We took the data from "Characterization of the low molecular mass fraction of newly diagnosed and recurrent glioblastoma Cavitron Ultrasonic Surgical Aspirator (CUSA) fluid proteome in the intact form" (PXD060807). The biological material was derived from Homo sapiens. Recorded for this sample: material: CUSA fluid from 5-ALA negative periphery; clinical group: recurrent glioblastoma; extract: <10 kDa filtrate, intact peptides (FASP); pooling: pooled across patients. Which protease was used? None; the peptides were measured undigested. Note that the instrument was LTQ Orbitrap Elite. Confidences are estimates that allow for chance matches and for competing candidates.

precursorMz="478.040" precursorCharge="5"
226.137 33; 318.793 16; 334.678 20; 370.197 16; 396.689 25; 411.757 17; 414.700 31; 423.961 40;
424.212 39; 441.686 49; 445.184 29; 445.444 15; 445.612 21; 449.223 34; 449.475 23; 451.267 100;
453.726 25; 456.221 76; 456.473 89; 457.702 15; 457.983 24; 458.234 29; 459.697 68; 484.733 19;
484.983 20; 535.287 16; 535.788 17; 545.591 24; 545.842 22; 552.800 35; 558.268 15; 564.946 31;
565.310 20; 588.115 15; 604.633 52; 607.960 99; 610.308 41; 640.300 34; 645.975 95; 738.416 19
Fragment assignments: 451.267 y4 | 226.137 y4 2+ | 565.310 y5 | 610.308 y16 3+ | 445.184 b4 | 558.268 b5 | 564.946 b15 3+ | 607.960 b16 3+ | 645.975 b17 3+
Candidate: HYGSLPQKSHGRTQDENPVVH
ID confidence: highly likely
Modifications: none
Theoretical neutral mass: 2385.1574 Da
Bonds covered: 5 of 20
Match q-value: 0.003
Protein: Myelin basic protein (MBP, P02686)
Organism: Homo sapiens
Residues the ladder does not order: H1-S4, P6-D15, P18-H21